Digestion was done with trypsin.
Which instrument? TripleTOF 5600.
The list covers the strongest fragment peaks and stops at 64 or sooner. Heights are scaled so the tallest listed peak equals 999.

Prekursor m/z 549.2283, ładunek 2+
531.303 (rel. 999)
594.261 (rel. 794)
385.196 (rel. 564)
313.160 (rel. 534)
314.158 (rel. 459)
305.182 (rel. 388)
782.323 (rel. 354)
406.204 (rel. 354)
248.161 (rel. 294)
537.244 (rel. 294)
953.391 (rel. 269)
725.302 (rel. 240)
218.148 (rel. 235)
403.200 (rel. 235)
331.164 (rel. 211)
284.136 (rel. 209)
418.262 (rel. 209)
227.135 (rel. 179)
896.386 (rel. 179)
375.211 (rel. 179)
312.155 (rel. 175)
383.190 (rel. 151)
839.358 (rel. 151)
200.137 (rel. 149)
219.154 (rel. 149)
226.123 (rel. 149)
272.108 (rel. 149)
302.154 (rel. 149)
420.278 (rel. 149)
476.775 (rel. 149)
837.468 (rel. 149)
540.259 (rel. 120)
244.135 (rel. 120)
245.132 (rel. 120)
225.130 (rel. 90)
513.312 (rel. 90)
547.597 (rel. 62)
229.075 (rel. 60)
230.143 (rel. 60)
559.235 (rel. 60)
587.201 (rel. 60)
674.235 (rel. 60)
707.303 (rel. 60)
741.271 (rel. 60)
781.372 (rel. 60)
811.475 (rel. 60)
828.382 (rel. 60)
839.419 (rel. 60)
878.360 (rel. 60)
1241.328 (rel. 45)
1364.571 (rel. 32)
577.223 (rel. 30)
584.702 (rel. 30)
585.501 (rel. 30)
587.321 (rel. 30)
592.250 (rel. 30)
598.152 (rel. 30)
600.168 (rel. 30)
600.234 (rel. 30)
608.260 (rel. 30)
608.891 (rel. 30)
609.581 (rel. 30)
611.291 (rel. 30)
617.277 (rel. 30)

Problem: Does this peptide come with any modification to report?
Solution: The answer is no.

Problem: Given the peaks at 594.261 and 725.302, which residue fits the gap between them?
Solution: Spacing 131.041 -> methionine (M), residue mass 131.040.

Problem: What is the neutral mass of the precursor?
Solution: The calculation (m/z − 1.00728) × 2 returns 1096.442 Da.

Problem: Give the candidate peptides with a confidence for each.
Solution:
* SGGGGGMGMGSSR (confidence 0.99)

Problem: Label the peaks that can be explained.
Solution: y4 406.204 | y5 537.244 | y6 594.261 | y7 725.302 | y8 782.323 | y9 839.358 | y10 896.386 | y11 953.391 | y7-H2O 707.303 | y10-H2O 878.360 | b9-H2O 674.235

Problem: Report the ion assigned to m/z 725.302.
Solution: That peak, m/z 725.302, is y7: the last 7 residues (MGMGSSR), charge 1+.